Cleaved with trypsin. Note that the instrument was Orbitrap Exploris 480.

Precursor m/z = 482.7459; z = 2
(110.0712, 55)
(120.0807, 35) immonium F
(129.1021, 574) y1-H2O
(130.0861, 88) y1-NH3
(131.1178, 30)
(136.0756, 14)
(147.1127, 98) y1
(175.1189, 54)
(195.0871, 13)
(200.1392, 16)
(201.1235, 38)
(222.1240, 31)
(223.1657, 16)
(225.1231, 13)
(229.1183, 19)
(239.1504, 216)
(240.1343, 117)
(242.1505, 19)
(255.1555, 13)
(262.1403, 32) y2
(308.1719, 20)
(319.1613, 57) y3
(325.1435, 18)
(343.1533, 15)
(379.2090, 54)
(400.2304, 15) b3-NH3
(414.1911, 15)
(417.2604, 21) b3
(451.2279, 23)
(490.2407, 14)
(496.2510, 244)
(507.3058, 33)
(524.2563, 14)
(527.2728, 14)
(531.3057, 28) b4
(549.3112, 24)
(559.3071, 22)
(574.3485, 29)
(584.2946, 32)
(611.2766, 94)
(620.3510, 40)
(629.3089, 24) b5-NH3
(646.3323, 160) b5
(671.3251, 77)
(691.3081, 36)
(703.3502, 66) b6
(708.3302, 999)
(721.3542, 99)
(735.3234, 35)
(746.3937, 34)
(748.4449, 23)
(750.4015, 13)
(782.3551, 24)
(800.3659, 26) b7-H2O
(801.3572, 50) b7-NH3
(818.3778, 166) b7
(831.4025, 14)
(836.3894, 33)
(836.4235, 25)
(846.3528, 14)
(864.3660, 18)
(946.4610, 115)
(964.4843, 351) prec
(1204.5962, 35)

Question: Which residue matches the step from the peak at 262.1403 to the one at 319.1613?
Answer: Difference 57.0210, in line with glycine (G) (residue mass 57.0215).

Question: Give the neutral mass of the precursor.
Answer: By the relation M = (m/z − 1.00728) × 2, M is 963.477 Da.

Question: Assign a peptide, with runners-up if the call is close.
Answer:
1) RFLNDGDK [secure, 99%]

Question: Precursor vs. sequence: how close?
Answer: Referenced to the computed m/z of 482.7460, the error is -0.2 ppm.

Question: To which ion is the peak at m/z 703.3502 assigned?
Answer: m/z 703.3502 represents b6, namely the first 6 residues (RFLNDG), charge 1+.